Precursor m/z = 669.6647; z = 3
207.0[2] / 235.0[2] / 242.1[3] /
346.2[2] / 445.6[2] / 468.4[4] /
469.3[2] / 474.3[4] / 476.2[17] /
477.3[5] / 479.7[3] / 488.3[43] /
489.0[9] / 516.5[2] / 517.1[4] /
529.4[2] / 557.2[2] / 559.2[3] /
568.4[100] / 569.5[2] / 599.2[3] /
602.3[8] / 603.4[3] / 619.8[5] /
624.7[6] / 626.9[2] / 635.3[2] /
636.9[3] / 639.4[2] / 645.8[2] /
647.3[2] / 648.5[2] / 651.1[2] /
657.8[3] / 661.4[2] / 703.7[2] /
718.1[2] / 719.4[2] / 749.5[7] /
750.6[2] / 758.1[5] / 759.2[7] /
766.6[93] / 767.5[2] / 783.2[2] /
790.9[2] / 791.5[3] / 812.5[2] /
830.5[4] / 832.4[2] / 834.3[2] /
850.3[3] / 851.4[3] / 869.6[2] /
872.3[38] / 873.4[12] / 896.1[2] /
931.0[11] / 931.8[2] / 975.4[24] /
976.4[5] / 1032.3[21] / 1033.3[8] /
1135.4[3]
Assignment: YALQPWLC[Carbamidomethyl]PEFQQQAK (0.99)
Calculated monoisotopic mass: 2005.9720 Da
Matched intensity: 80%
Bond coverage: 10 of 15
From protein: Acrosomal protein KIAA1210 (Kiaa1210, E9Q0C6)
Residues: 1152-1167
Taxon: Mus musculus
Stretches of unproven order: Y1-A2, P5-W6, P9-E10, Q13-A15
Matched peaks: 474.3 -> y4; 602.3 -> y5 +Q; 749.5 -> y6 +F; 975.4 -> y8 +PE; 488.3 -> y8²⁺; 1135.4 -> y9 +C[Carbamidomethyl]; 568.4 -> y9²⁺; 624.7 -> y10²⁺ +L; 766.6 -> y12²⁺ +PW; 830.5 -> y13²⁺ +Q; 235.0 -> b2 +YA; 476.2 -> b4 +LQ; 759.2 -> b6 +PW; 872.3 -> b7 +L; 1032.3 -> b8 +C[Carbamidomethyl]; 931.0 -> b15²⁺; 477.3 -> b4 isotope; 603.4 -> y5 isotope; 750.6 -> y6 isotope; 873.4 -> b7 isotope; 976.4 -> y8 isotope; 1033.3 -> b8 isotope

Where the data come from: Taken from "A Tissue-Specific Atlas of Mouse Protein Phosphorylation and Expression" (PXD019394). Taxon: Mus musculus. The sample: run type: fraction series; material: testis; extract: phosphopeptides, SCX-IMAC enrichment; fraction: 6. Protease used: trypsin. Tandem mass spectra were obtained on LTQ Orbitrap by means of CID fragmentation. Fragment masses are of low resolution, good to about 0.5 m/z.